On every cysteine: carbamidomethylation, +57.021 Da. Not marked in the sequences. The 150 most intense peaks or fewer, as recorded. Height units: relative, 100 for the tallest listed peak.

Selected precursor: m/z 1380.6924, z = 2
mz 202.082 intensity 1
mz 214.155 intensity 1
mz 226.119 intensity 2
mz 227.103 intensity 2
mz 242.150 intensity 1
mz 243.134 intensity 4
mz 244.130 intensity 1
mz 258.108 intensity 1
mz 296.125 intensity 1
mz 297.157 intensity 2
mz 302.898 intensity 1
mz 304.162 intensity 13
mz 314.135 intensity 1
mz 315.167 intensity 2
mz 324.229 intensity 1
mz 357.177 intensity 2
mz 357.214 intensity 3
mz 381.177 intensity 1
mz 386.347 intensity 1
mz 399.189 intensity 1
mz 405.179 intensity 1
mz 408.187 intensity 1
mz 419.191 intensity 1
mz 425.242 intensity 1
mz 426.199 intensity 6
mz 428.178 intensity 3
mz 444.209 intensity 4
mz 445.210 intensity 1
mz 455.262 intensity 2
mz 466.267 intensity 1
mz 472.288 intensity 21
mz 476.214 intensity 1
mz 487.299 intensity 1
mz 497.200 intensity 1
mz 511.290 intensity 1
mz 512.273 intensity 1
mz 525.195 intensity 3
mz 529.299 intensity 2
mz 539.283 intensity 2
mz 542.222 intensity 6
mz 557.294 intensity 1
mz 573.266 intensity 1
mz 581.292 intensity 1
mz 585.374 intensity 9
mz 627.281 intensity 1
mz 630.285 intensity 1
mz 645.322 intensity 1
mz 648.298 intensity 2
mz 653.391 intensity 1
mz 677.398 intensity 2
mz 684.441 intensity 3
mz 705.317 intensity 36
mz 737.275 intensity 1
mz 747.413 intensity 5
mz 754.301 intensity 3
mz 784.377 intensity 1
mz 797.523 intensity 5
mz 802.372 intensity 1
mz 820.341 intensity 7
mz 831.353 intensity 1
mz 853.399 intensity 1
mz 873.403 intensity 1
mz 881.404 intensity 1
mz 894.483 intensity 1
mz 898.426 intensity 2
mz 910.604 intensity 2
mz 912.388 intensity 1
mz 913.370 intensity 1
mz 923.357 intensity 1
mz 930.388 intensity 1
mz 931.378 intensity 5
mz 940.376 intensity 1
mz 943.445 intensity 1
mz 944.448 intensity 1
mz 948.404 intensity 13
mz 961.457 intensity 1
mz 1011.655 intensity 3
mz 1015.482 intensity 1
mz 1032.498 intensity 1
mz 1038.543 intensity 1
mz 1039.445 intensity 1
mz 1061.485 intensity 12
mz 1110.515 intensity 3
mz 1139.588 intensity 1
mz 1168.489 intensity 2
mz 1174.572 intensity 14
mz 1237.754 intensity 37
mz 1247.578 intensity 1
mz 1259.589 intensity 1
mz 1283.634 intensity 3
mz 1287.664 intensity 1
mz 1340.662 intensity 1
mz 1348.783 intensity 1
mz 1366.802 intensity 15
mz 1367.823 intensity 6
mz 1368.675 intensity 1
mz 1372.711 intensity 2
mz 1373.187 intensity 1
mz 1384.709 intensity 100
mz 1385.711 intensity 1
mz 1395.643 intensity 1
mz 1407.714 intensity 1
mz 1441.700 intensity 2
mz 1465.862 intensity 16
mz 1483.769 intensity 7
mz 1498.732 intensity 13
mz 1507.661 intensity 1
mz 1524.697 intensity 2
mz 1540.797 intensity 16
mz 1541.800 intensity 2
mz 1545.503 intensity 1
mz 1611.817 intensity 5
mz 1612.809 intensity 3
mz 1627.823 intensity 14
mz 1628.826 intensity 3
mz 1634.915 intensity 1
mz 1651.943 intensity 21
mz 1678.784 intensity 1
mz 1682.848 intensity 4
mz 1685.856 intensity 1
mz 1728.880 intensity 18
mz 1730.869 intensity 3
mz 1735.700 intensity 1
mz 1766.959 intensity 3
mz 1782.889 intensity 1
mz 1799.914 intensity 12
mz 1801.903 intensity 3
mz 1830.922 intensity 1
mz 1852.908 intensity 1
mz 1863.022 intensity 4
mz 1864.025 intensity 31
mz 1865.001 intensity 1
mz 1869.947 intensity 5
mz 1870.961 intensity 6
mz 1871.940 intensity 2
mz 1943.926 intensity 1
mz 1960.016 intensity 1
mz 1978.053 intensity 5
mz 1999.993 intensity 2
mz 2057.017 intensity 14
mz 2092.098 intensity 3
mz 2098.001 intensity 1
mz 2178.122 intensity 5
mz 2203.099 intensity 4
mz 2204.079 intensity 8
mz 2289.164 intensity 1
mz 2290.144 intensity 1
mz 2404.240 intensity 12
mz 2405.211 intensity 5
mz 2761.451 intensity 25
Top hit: LENSIFGEAATSGVPILIQDGTQDER
Chance of being right: 99%
Alternatives: none
Calculated monoisotopic mass: 2759.3614 Da | Precursor mass error: +3.2 ppm | Intensity explained: 48% | Bonds covered: 21 of 25 | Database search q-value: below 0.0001 | Residues whose order the peaks leave open: L1-E2, E8-A9, T22-Q23, E25-R26
Annotation: [(202.082, "int. NS"), (214.155, "int. IQ-CO"), (226.119, "int. AAT-H2O"), (242.150, "int. IQ"), (243.134, "b2"), (244.130, "int. AAT"), (258.108, "int. GEA"), (297.157, "int. NSI-H2O"), (304.162, "y2"), (315.167, "int. NSI"), (324.229, "int. PIL"), (357.177, "b3"), (405.179, "int. FGEA"), (419.191, "y3"), (426.199, "b4-H2O"), (444.209, "b4"), (445.210, "b4 iso1"), (529.299, "a5"), (539.283, "b5-H2O"), (557.294, "b5"), (630.285, "y5-H2O"), (648.298, "y5"), (705.317, "y6"), (820.341, "y7"), (873.403, "b8-NH3"), (930.388, "y8-H2O"), (931.378, "y8-NH3"), (943.445, "b9-H2O"), (944.448, "b9-H2O iso1"), (948.404, "y8"), (961.457, "b9"), (1015.482, "b10-NH3"), (1032.498, "b10"), (1061.485, "y9"), (1174.572, "y10"), (1259.589, "b13-H2O"), (1287.664, "y11"), (1384.709, "y12"), (1385.711, "y12 iso1"), (1483.769, "y13"), (1540.797, "y14"), (1541.800, "y14 iso1"), (1627.823, "y15"), (1628.826, "y15 iso1"), (1728.880, "y16"), (1782.889, "y17-NH3"), (1799.914, "y17"), (1999.993, "y19"), (2057.017, "y20"), (2204.079, "y21")]

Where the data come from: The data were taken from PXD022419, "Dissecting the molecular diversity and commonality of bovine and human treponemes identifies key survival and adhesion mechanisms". Experimental condition: organism: Treponema phagedenis; material: cell pellet. The enzyme used for digestion was trypsin. For these measurements the instrument was Q Exactive.